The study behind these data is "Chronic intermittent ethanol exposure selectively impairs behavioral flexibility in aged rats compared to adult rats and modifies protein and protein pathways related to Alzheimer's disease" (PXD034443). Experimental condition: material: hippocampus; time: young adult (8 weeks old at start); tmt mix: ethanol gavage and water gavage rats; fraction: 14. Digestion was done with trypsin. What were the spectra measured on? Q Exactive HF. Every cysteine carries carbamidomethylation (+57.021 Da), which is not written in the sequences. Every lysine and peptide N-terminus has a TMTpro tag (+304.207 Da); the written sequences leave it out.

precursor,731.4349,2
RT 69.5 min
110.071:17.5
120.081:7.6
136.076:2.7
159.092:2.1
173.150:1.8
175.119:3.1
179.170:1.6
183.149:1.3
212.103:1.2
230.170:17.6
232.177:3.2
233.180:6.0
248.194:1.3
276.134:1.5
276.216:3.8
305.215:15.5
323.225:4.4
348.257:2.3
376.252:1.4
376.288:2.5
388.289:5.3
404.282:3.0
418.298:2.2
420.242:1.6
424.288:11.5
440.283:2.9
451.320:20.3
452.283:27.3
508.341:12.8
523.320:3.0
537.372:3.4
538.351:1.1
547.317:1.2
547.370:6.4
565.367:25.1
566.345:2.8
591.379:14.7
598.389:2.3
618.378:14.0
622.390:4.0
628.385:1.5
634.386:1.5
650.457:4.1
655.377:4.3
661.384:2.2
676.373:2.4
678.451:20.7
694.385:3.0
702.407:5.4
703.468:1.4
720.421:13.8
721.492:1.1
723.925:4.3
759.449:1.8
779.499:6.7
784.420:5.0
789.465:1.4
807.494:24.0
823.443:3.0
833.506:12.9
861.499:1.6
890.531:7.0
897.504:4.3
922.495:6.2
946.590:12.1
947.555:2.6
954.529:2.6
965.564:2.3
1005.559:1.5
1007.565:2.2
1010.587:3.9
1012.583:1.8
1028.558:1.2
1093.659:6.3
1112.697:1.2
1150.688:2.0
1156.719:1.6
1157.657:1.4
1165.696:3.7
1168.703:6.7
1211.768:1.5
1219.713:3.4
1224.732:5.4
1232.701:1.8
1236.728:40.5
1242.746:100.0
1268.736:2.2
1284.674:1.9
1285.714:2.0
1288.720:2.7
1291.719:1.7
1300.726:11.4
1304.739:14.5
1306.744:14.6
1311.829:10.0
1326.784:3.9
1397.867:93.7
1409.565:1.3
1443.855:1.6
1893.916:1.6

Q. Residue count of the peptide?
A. A total of 7 residues.

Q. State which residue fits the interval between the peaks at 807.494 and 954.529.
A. Gap of 147.035 observed, consistent with residue mass 147.035 for methionine (M) with oxidation.

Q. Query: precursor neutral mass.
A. It is 1460.855 Da, since (m/z − 1.00728) × 2 gives that value.

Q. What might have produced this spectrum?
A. FLLEM[Oxidation]GK 0.99

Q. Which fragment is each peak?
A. 120.08 [imm. F], 305.22 [cleaved tag], 424.29 [a1+], 451.32 [y1+], 452.28 [b1+], 508.34 [y2+], 537.37 [a2+], 565.37 [b2+], 591.38 [y3-CH4SO+], 650.46 [a3+], 655.38 [y3+], 678.45 [b3+], 720.42 [y4-CH4SO+], 779.50 [a4+], 784.42 [y4+], 807.49 [b4+], 833.51 [y5-CH4SO+], 890.53 [b5-CH4SO+], 897.50 [y5+], 946.59 [y6-CH4SO+], 947.56 [b6-CH4SO+], 954.53 [b5+], 1010.59 [y6+]

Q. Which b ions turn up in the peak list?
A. b1, b2, b3, b4 and b5.